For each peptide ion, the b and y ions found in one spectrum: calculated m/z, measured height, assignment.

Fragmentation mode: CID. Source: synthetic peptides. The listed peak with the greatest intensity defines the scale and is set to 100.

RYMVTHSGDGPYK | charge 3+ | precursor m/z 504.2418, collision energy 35
```text
147.113;8 [y1]
160.589;1 [b2²⁺]
204.118;1 [y3²⁺]
226.110;5 [b3²⁺]
275.644;2 [b4²⁺]
290.142;4 [y5²⁺]
310.176;5 [y2]
318.653;3 [y6²⁺]
320.172;3 [b2]
326.168;7 [b5²⁺]
362.169;4 [y7²⁺]
394.697;46 [b6²⁺]
407.229;6 [y3]
430.698;47 [y8²⁺]
438.213;39 [b7²⁺]
451.212;17 [b3]
464.250;100 [y4]
466.724;16 [b8²⁺]
524.237;63 [b9²⁺]
530.757;3 [y10²⁺]
550.281;23 [b4]
552.748;28 [b10²⁺]
579.277;5 [y5]
596.277;9 [y11²⁺]
601.275;22 [b11²⁺]
636.299;34 [y6]
651.328;61 [b5]
677.808;7 [y12²⁺]
682.806;62 [b12²⁺]
723.331;83 [y7]
788.387;8 [b6]
860.390;23 [y8]
875.419;1 [b7]
932.441;1 [b8]
961.437;1 [y9]
1047.468;2 [b9]
1060.506;1 [y10]
1104.489;2 [b10]
1191.546;1 [y11]
```

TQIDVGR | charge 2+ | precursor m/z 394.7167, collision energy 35
```text
175.119;1 [y1]
230.114;56 [b2]
232.140;3 [y2]
280.164;1 [y5²⁺]
331.209;7 [y3]
343.198;11 [b3]
344.193;4 [y6²⁺]
446.236;25 [y4]
458.225;2 [b4]
557.293;1 [b5]
559.320;100 [y5]
614.314;1 [b6]
687.378;1 [y6]
```

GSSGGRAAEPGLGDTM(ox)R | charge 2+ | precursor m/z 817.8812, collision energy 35
```text
232.093;1 [b3]
289.114;1 [b4]
322.154;1 [y2]
346.136;1 [b5]
387.180;1 [b9²⁺]
423.202;25 [y3]
431.708;1 [y8²⁺]
464.218;1 [b11²⁺]
496.229;1 [y9²⁺]
502.237;9 [b6]
538.229;1 [y4]
549.270;1 [b13²⁺]
567.266;1 [y11²⁺]
573.274;3 [b7]
595.250;2 [y5]
606.784;3 [b14²⁺]
644.311;6 [b8]
645.317;3 [y12²⁺]
657.308;1 [b15²⁺]
673.828;5 [y13²⁺]
702.338;3 [y14²⁺]
708.334;2 [y6]
730.825;1 [b16²⁺]
745.854;8 [y15²⁺]
765.356;3 [y7]
773.354;100 [b9]
789.370;2 [y16²⁺]
862.409;54 [y8]
870.406;1 [b10]
927.428;5 [b11]
991.451;2 [y9]
1040.512;5 [b12]
1062.488;3 [y10]
1097.533;2 [b13]
1133.526;6 [y11]
1212.560;98 [b14]
1289.627;1 [y12]
1313.608;3 [b15]
1346.648;1 [y13]
1460.643;3 [b16]
```

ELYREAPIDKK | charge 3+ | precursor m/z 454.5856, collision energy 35
```text
138.108;3 [y2²⁺]
147.113;3 [y1]
195.621;1 [y3²⁺]
243.134;1 [b2]
252.163;1 [y4²⁺]
275.208;33 [y2]
281.653;1 [b4²⁺]
300.689;66 [y5²⁺]
336.208;42 [y6²⁺]
346.174;1 [b5²⁺]
381.693;9 [b6²⁺]
390.235;7 [y3]
400.729;1 [y7²⁺]
406.197;1 [b3]
430.219;2 [b7²⁺]
478.780;4 [y8²⁺]
486.761;1 [b8²⁺]
503.319;10 [y4]
544.275;23 [b9²⁺]
560.311;15 [y9²⁺]
562.298;1 [b4]
600.372;100 [y5]
608.322;7 [b10²⁺]
616.854;1 [y10²⁺]
671.409;1 [y6]
691.341;5 [b5]
762.378;7 [b6]
800.451;1 [y7]
956.552;1 [y8]
972.515;1 [b8]
1087.542;1 [b9]
```

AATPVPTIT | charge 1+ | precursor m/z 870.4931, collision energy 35
```text
334.197;1 [y3]
341.182;1 [b4]
431.250;100 [y4]
440.250;9 [b5]
530.318;1 [y5]
537.303;7 [b6]
627.371;94 [y6]
638.351;9 [b7]
728.419;18 [y7]
751.435;95 [b8]
799.456;2 [y8]
```

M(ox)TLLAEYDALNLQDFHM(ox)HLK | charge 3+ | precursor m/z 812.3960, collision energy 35
```text
249.090;5 [b2]
260.197;1 [y2]
341.179;1 [y5²⁺]
362.174;9 [b3]
397.256;1 [y3]
414.713;1 [y6²⁺]
472.226;1 [y7²⁺]
475.258;5 [b4]
536.256;1 [y8²⁺]
544.291;1 [y4]
546.296;2 [b5]
592.798;1 [y9²⁺]
649.819;2 [y10²⁺]
675.338;2 [b6]
681.350;1 [y5]
706.361;2 [y11²⁺]
799.393;7 [y13²⁺]
828.419;1 [y6]
838.401;1 [b7]
880.925;23 [y14²⁺]
943.445;1 [y7]
946.448;12 [b16²⁺]
953.428;1 [b8]
980.965;100 [y16²⁺]
1024.466;1 [b9]
1071.504;1 [y8]
1088.495;1 [b18²⁺]
1137.550;1 [b10]
1144.573;3 [y19²⁺]
1145.038;3 [b19²⁺]
1184.588;1 [y9]
1251.593;1 [b11]
1298.631;1 [y10]
1364.677;1 [b12]
1411.715;1 [y11]
1482.752;1 [y12]
1492.735;1 [b13]
1607.762;1 [b14]
1754.831;1 [b15]
1760.842;1 [y14]
```

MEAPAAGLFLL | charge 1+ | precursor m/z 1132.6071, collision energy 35
```text
332.127;1 [b3]
392.254;1 [y3]
429.180;1 [b4]
500.217;2 [b5]
505.338;1 [y4]
562.360;1 [y5]
571.254;5 [b6]
628.276;5 [b7]
633.397;5 [y6]
704.434;1 [y7]
741.360;25 [b8]
801.487;39 [y8]
872.524;18 [y9]
888.428;49 [b9]
1001.512;100 [b10]
1001.567;100 [y10]
```

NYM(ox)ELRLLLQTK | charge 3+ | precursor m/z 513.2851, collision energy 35
```text
147.113;1 [y1]
245.155;1 [y4²⁺]
248.160;1 [y2]
278.114;12 [b2]
358.239;2 [y6²⁺]
376.219;3 [y3]
412.192;10 [b6²⁺]
425.149;3 [b3]
436.290;11 [y7²⁺]
468.734;8 [b7²⁺]
489.303;26 [y4]
492.832;14 [y8²⁺]
525.276;4 [b8²⁺]
554.192;4 [b4]
557.353;19 [y9²⁺]
581.818;2 [b9²⁺]
602.387;5 [y5]
630.871;100 [y10²⁺]
645.847;1 [b10²⁺]
667.276;2 [b5]
696.371;2 [b11²⁺]
712.403;20 [y11²⁺]
715.471;5 [y6]
823.377;1 [b6]
871.572;1 [y7]
936.461;2 [b7]
1049.545;1 [b8]
1113.699;1 [y9]
1162.629;1 [b9]
1260.734;1 [y10]
1290.688;1 [b10]
```

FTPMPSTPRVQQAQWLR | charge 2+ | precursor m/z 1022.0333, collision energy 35
```text
346.176;2 [b3]
474.282;27 [y3]
477.217;6 [b4]
508.255;5 [b9²⁺]
574.269;6 [b5]
602.341;35 [y4]
621.819;8 [b11²⁺]
641.362;60 [y10²⁺]
661.301;21 [b6]
673.378;41 [y5]
691.886;27 [y11²⁺]
721.366;17 [b13²⁺]
762.349;80 [b7]
783.929;58 [y13²⁺]
785.396;16 [b14²⁺]
801.437;31 [y6]
849.449;10 [y14²⁺]
859.402;33 [b8]
929.495;69 [y7]
934.977;20 [b16²⁺]
948.499;52 [y16²⁺]
1015.503;24 [b9]
1028.564;24 [y8]
1184.665;5 [y9]
1242.630;3 [b11]
1281.717;22 [y10]
1370.688;29 [b12]
1382.765;5 [y11]
1441.726;12 [b13]
1566.850;11 [y13]
1569.784;26 [b14]
1697.890;8 [y14]
1755.864;100 [b15]
1868.948;64 [b16]
```

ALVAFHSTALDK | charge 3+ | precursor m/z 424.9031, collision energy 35
```text
147.113;1 [y1]
185.128;48 [b2]
223.634;1 [y4²⁺]
262.140;1 [y2]
284.197;11 [b3]
320.184;1 [b6²⁺]
355.234;5 [b4]
363.700;10 [b7²⁺]
375.224;1 [y3]
386.203;2 [y7²⁺]
414.224;1 [b8²⁺]
446.261;1 [y4]
449.743;1 [b9²⁺]
459.738;28 [y8²⁺]
495.256;100 [y9²⁺]
502.302;1 [b5]
506.285;1 [b10²⁺]
547.309;1 [y5]
601.332;12 [y11²⁺]
634.341;1 [y6]
639.361;1 [b6]
771.400;1 [y7]
918.468;1 [y8]
```

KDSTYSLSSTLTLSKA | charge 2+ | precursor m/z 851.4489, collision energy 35
```text
244.129;4 [b2]
305.182;22 [y3]
331.161;7 [b3]
418.266;17 [y4]
432.209;5 [b4]
441.714;1 [b8²⁺]
454.258;4 [y9²⁺]
485.230;1 [b9²⁺]
519.314;30 [y5]
554.316;2 [y11²⁺]
592.296;2 [b11²⁺]
595.272;17 [b5]
632.398;15 [y6]
642.820;8 [b12²⁺]
682.304;18 [b6]
686.372;2 [y13²⁺]
699.362;7 [b13²⁺]
733.445;30 [y7]
742.878;12 [b14²⁺]
787.401;4 [y15²⁺]
795.388;61 [b7]
806.925;29 [b15²⁺]
820.477;50 [y8]
882.420;25 [b8]
907.509;100 [y9]
969.452;16 [b9]
1020.594;43 [y10]
1070.500;18 [b10]
1107.626;90 [y11]
1183.584;47 [b11]
1270.689;34 [y12]
1284.632;50 [b12]
1371.737;13 [y13]
1397.716;85 [b13]
1458.769;38 [y14]
1484.748;65 [b14]
1573.796;41 [y15]
```

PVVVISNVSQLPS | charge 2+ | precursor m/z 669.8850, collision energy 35
```text
197.128;1 [b2]
203.103;18 [y2]
296.197;3 [b3]
316.187;9 [y3]
395.265;7 [b4]
444.245;1 [y4]
508.349;12 [b5]
531.277;20 [y5]
595.381;6 [b6]
630.346;5 [y6]
709.424;3 [b7]
744.389;3 [y7]
808.493;30 [b8]
831.421;9 [y8]
895.525;2 [b9]
944.505;4 [y9]
1023.583;20 [b10]
1043.573;3 [y10]
1136.667;100 [b11]
1142.642;1 [y11]
1241.710;1 [y12]
```

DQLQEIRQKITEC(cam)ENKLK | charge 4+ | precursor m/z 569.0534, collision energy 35
```text
168.116;1 [y4³⁺]
211.131;2 [y5³⁺]
244.093;29 [b2]
251.671;3 [y4²⁺]
260.197;4 [y2]
264.474;1 [y6³⁺]
307.488;1 [y7³⁺]
316.192;6 [y5²⁺]
341.171;1 [y8³⁺]
357.177;6 [b3]
380.544;1 [b9³⁺]
388.292;5 [y3]
396.208;10 [y6²⁺]
418.238;1 [b10³⁺]
421.564;2 [y10³⁺]
442.235;2 [b7²⁺]
464.250;4 [y11³⁺]
485.235;4 [b4]
494.935;5 [b12³⁺]
502.335;11 [y4]
506.265;5 [b8²⁺]
511.253;7 [y8²⁺]
516.284;18 [y12³⁺]
548.279;22 [b13³⁺]
553.979;93 [y13³⁺]
570.312;1 [b9²⁺]
591.293;9 [b14³⁺]
614.278;7 [b5]
626.854;6 [b10²⁺]
629.307;6 [b15³⁺]
631.377;9 [y5]
639.679;100 [y15³⁺]
672.006;77 [b16³⁺]
695.872;9 [y11²⁺]
709.700;20 [b17³⁺]
727.362;4 [b6]
741.899;6 [b12²⁺]
791.408;5 [y6]
821.914;5 [b13²⁺]
830.464;3 [y13²⁺]
883.463;2 [b7]
886.436;10 [b14²⁺]
894.985;3 [y14²⁺]
920.451;2 [y7]
943.457;4 [b15²⁺]
959.015;1 [y15²⁺]
1007.505;3 [b16²⁺]
1011.522;1 [b8]
1015.557;1 [y16²⁺]
1021.498;3 [y8]
1079.586;1 [y17²⁺]
1134.582;1 [y9]
1139.617;1 [b9]
1252.701;1 [b10]
1262.677;1 [y10]
1353.749;1 [b11]
1390.736;1 [y11]
```

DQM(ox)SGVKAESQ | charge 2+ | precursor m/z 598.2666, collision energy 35
```text
234.108;39 [y2]
244.093;25 [b2]
331.179;1 [y6²⁺]
363.151;4 [y3]
391.128;18 [b3]
403.206;3 [y8²⁺]
417.195;3 [b8²⁺]
434.188;18 [y4]
476.724;16 [y9²⁺]
478.160;12 [b4]
481.716;6 [b9²⁺]
525.232;41 [b10²⁺]
535.182;12 [b5]
540.753;59 [y10²⁺]
562.283;100 [y5]
634.250;51 [b6]
661.352;16 [y6]
718.373;33 [y7]
762.345;9 [b7]
805.405;55 [y8]
833.382;15 [b8]
952.440;45 [y9]
962.425;90 [b9]
1049.457;69 [b10]
1080.499;1 [y10]
```